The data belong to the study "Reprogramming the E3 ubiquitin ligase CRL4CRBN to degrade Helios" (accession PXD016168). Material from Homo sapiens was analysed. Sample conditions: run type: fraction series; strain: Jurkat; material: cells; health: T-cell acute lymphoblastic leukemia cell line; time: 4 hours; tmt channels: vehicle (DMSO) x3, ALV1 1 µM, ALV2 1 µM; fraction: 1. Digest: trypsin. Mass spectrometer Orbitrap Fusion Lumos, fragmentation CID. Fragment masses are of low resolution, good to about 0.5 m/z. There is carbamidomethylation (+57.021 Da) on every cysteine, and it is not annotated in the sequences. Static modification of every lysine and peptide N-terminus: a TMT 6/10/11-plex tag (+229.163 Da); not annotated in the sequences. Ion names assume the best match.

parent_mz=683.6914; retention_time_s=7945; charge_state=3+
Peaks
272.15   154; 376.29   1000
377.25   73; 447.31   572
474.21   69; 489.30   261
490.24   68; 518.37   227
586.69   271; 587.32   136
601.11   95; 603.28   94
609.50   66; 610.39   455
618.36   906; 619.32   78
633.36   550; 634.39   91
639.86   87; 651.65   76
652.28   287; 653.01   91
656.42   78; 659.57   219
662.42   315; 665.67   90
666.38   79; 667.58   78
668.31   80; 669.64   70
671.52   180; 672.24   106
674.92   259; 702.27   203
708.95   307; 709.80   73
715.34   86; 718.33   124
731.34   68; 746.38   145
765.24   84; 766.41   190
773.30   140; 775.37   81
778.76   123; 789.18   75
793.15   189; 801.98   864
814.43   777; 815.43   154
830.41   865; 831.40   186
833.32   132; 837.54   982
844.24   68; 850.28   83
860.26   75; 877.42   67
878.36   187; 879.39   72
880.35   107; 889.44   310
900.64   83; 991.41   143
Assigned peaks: 376.29 -> y1, 447.31 -> y2, 518.37 -> y3, 633.36 -> y4, 746.38 -> y5, 877.42 -> y6, 618.36 -> y9^2, 668.31 -> y10^2, 715.34 -> b5, 814.43 -> b6, 586.69 -> b9^2, 652.28 -> b10^2, 708.95 -> b11^2, 766.41 -> b12^2, 801.98 -> b13^2, 837.54 -> b14^2, 609.50 -> y9-H2O^2, 377.25 -> y1 isotope, 634.39 -> y4 isotope, 815.43 -> b6 isotope
Suggested sequence: AMDPAVPNM[+15.9949]MIDAAK, more likely than not, 70%; or AM[+15.9949]DPAVPNMMIDAAK, less likely, 25%
From protein: Protein diaphanous homolog 1 (DIAPH1, O60610) | Residues: 247-261